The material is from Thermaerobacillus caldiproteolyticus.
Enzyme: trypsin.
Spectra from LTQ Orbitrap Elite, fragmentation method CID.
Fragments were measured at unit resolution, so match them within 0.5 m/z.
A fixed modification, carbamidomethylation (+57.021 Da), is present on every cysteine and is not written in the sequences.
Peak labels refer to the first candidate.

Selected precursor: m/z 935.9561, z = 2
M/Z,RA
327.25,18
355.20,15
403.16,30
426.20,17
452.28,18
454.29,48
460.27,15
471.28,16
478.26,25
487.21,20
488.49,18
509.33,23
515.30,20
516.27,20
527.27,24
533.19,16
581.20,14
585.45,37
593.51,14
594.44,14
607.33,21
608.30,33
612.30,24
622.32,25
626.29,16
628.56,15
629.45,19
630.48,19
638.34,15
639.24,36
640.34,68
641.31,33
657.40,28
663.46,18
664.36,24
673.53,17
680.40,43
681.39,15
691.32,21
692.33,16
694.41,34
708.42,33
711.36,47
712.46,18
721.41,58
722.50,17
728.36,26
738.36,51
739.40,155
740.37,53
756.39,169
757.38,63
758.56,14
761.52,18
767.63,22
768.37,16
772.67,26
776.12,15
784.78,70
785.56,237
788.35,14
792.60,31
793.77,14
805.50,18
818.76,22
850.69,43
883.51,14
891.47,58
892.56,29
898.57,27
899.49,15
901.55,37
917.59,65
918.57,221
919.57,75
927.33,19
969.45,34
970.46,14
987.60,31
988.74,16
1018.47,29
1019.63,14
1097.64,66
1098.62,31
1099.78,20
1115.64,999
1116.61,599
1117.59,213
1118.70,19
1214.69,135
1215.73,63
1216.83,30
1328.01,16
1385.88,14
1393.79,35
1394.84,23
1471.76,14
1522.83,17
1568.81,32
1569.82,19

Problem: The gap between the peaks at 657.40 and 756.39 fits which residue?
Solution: The gap amounts to 98.99; the matching residue is valine (V) at residue mass 99.07.

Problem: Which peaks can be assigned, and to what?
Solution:
478.26: y4
664.36: y6 +AD
792.60: y7 +K
1018.47: y9 +PE
1115.64: y10 +P
1214.69: y11 +V
1568.81: y15
850.69: y16++ +M
657.40: b7
756.39: b8 +V
1393.79: b14
1097.64: y10-H2O
527.27: b6-NH3
639.24: b7-H2O
640.34: b7-NH3
738.36: b8-H2O
739.40: b8-NH3
728.36: a8
641.31: b7-NH3 13C
740.37: b8-NH3 13C
757.38: b8 13C
793.77: y7 13C
1019.63: y9 13C
1116.61: y10 13C
1215.73: y11 13C
1394.84: b14 13C
1569.82: y15 13C

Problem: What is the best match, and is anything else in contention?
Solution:
* GNMPSGLVPPEKADEMAK (firm)

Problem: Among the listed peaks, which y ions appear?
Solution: y4, y6, y7, y9, y10, y11, y15 and y16.

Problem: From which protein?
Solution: Cytochrome c550 (HNR31_000263, A0A7V9Z3U3), residues 97 to 114.